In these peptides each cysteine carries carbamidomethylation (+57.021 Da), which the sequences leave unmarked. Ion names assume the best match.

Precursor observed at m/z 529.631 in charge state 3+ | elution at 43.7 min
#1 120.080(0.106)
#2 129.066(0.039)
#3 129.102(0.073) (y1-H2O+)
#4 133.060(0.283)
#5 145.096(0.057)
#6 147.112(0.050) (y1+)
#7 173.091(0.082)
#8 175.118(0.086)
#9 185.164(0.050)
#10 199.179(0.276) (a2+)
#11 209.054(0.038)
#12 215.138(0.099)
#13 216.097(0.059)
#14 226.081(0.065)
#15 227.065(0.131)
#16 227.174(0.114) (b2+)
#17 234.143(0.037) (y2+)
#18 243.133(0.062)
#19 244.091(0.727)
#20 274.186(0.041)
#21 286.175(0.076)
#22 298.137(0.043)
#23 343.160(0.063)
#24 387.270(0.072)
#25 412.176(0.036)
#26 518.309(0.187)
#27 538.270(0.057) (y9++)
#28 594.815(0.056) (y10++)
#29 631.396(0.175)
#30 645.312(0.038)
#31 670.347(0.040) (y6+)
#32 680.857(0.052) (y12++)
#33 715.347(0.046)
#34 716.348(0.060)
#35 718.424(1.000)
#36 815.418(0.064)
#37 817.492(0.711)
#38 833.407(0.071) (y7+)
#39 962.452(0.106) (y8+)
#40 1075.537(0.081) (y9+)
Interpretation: LLTALIEYHEVASK (confidence 99%)
PTMs: none
Molecular formula: C73H119N17O22
Calculated mass: 1585.8716 Da
Protein's organism: Caenorhabditis elegans
Measured neutral mass: 1585.871 Da
Residues whose order the peaks leave open: T3-A4, H9-A12

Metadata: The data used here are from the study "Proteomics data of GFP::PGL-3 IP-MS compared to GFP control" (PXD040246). Origin (species): Caenorhabditis elegans. The sample: material: embryos; treatment: heat stress (26 °C); extract: GFP-Trap immunoprecipitation. The protein sample was treated with trypsin for digestion. How were the spectra acquired? On Orbitrap Exploris 480, using HCD.